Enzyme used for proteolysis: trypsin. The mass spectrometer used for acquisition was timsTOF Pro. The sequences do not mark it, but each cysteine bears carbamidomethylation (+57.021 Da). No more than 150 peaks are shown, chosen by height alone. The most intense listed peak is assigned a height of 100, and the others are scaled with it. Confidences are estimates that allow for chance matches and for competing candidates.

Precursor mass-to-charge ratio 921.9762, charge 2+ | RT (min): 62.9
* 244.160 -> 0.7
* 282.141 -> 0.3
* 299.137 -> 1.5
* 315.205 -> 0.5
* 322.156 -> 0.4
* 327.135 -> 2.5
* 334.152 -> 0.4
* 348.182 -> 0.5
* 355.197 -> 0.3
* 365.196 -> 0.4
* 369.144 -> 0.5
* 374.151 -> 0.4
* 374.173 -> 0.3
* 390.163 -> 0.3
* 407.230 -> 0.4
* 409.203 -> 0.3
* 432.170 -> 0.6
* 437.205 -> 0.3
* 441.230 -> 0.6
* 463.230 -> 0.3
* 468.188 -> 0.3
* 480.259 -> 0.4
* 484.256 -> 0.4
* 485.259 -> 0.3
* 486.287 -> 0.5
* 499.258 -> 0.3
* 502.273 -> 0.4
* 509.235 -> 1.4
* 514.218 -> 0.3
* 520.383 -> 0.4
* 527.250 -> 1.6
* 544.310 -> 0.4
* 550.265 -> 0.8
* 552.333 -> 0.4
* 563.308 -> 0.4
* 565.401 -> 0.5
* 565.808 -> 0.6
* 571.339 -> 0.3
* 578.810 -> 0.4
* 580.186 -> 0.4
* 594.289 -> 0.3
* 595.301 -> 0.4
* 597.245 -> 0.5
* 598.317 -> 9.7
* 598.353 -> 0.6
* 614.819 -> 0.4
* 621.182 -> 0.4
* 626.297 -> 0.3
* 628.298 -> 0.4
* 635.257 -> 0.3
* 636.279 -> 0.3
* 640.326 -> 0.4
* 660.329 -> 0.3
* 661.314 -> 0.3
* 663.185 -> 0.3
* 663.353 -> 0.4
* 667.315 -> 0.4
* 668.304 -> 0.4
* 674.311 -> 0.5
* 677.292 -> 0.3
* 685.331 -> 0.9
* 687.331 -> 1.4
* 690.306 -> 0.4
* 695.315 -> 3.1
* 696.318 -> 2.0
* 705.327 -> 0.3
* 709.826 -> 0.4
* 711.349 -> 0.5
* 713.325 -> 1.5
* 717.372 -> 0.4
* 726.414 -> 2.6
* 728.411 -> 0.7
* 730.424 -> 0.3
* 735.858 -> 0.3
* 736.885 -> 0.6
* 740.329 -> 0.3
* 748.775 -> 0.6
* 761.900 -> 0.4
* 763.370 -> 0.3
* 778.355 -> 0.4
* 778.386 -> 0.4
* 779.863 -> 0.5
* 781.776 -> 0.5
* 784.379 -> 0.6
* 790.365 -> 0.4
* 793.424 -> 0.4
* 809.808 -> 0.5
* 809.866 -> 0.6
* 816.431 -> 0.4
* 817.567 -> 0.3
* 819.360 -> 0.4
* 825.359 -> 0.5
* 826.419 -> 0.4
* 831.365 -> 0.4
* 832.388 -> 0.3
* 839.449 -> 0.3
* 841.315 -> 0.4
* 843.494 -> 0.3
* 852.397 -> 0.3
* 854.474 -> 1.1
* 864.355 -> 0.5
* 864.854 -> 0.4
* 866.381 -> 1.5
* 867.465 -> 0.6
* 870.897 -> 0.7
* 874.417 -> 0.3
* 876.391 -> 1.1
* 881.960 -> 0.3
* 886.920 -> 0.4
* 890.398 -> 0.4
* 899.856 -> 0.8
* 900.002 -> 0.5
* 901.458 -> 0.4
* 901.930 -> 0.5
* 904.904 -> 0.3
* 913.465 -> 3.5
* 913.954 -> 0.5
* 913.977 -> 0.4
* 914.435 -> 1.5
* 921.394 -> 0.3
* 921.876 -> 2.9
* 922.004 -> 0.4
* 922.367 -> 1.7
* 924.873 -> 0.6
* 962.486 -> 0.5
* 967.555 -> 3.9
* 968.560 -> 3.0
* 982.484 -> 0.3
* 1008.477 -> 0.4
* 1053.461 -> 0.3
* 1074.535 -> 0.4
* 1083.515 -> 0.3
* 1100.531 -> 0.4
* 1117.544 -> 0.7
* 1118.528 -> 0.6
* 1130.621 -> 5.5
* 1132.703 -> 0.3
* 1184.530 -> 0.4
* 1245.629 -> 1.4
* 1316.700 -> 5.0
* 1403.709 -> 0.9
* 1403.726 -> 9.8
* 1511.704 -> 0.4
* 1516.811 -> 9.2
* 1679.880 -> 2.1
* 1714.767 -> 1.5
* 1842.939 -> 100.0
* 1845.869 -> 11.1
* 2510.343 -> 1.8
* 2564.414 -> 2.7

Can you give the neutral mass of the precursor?
(m/z − 1.00728) × 2 = 1841.938 Da.

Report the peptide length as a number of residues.
15 residues.

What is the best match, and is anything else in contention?
- YYLSWYLQKPGEAPK - almost certain, 99%

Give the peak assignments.
315.21 [y(3)], 598.32 [y(6)], 726.41 [y(7)], 854.47 [y(8)], 967.56 [y(9)], 1130.62 [y(10)], 565.81 [y(10)++], 1316.70 [y(11)], 1403.73 [y(12)], 1516.81 [y(13)], 1679.88 [y(14)], 327.14 [b(2)], 527.25 [b(4)], 713.33 [b(5)], 876.39 [b(6)], 1117.54 [b(8)], 1245.63 [b(9)], 355.20 [y(7)-NH3++], 509.24 [b(4)-H2O], 695.32 [b(5)-H2O], 299.14 [a(2)], 499.26 [a(4)], 685.33 [a(5)], 913.47 [precursor-NH3++], 1842.94 [precursor], 550.27 [internal-YLSW], 696.32 [b(5)-H2O isotope], 968.56 [y(9) isotope]

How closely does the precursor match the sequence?
A theoretical m/z of 921.9749 puts the error at +1.4 ppm.

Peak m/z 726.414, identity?
The peak at m/z 726.414 is the ion y(7), which here means the last 7 residues (KPGEAPK), charge 1+.